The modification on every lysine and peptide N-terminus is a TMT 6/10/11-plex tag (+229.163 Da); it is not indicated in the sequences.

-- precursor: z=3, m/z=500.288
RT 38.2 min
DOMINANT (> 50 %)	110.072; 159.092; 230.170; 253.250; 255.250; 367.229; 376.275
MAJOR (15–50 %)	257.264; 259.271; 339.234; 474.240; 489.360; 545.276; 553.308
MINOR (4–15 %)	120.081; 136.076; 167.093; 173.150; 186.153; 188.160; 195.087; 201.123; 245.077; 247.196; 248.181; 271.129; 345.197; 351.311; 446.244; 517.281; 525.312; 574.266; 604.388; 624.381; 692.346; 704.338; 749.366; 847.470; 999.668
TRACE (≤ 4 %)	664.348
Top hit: HWVGGEDIK (near certain, 99%)
PTMs: only the fixed ones
Chemical formula: C63[13C]8H109N15[15N]2O18
Explained intensity: 54%
Source protein: Alpha-1,4 glucan phosphorylase (KIW84_011729, A0A9D5BFS4)
Observed mass: 1497.842 Da
Interpreted peaks:
mz,ion
376.275,y1
489.360,y2
604.388,y3
847.470,y6
367.229,b1
553.308,b2
339.234,a1
525.312,a2
624.381,a3
245.077,int(ED)
110.072,immonium H
159.092,immonium W
230.170,tag ion

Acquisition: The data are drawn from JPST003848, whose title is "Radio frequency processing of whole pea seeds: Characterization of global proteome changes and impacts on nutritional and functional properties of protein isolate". Sample source (organism): Lathyrus oleraceus subsp. oleraceus. Recorded for this sample: material: seed protein isolate. Digestion was done with trypsin. Data were collected on Q Exactive.